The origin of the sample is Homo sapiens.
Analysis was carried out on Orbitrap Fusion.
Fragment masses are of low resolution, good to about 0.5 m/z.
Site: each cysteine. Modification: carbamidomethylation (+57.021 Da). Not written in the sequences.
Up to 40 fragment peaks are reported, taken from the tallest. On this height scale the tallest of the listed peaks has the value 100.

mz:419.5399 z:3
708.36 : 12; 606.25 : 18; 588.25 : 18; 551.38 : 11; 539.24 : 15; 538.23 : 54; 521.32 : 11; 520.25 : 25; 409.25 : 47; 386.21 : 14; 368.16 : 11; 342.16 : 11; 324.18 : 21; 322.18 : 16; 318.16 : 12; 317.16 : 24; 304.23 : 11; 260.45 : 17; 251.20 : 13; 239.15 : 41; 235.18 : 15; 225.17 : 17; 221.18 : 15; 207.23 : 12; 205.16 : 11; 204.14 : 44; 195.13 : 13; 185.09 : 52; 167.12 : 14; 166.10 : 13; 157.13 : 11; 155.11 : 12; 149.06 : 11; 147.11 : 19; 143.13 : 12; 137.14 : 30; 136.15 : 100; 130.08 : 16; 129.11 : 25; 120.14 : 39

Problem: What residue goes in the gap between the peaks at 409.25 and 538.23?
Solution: The gap is 128.98, which matches glutamate (E), residue mass 129.04.

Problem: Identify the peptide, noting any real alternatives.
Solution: HTFYGIESHR[Label:13C(6)15N(4)]
ID confidence: very strong, 99%

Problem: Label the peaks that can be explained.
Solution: 185.09 y1 | 322.18 y2 | 409.25 y3 | 538.23 y4 | 708.36 y6 | 239.15 b2 | 386.21 b3 | 606.25 b5 | 167.12 y1-H2O | 520.25 y4-H2O | 368.16 b3-H2O | 588.25 b5-H2O | 120.14 immonium F | 136.15 immonium Y | 521.32 y4-H2O 13C | 539.24 y4 13C

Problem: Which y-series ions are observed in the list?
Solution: y1, y2, y3, y4 and y6.

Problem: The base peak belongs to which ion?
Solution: mz=136.15; ion=immonium Y; description=the immonium ion of tyrosine

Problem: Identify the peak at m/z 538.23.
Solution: The ion at m/z 538.23 is y4, corresponding to the last 4 residues (ESHR), charge 1+.

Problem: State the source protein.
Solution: S-adenosyl-L-methionine-dependent tRNA 4-demethylwyosine synthase TYW1 (TYW1, Q9NV66), residues 397 to 406.